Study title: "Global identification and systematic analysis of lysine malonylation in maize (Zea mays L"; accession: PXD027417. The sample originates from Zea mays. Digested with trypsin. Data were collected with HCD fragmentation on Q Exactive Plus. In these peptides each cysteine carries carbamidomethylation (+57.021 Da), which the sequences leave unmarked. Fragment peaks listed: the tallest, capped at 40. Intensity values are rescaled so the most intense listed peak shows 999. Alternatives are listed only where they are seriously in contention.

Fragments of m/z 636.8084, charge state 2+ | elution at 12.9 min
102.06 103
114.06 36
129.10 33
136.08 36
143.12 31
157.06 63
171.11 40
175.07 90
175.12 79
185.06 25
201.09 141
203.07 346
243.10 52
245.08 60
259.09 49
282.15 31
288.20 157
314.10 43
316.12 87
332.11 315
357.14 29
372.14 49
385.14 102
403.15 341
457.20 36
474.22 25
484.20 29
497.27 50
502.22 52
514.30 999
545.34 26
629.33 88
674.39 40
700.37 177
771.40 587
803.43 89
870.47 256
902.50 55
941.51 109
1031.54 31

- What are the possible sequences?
  SDEAVAADPELR
ID confidence: 99%

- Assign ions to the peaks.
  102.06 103 immonium E
114.06 36 n/a
129.10 33 n/a
136.08 36 n/a
143.12 31 int. AV-CO
157.06 63 n/a
171.11 40 int. AV
175.07 90 a2
175.12 79 y1
185.06 25 b2-H2O
201.09 141 int. EA
203.07 346 b2
243.10 52 n/a
245.08 60 int. DE
259.09 49 n/a
282.15 31 n/a
288.20 157 y2
314.10 43 b3-H2O
316.12 87 int. DEA
332.11 315 b3
357.14 29 n/a
372.14 49 n/a
385.14 102 b4-H2O
403.15 341 b4
457.20 36 n/a
474.22 25 a5
484.20 29 b5-H2O
497.27 50 y4-NH3
502.22 52 b5
514.30 999 y4
545.34 26 n/a
629.33 88 y5
674.39 40 n/a
700.37 177 y6
771.40 587 y7
803.43 89 n/a
870.47 256 y8
902.50 55 n/a
941.51 109 y9
1031.54 31 n/a

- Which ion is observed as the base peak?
  m/z 514.30 is due to y4, that is, the last 4 residues (PELR), charge 1+.

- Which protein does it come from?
  Lipoxygenase (LOX10, A1XCI5), residues 699 to 710; it is shared, with other genes numbering 4.

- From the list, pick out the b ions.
  b2, b3, b4 and b5.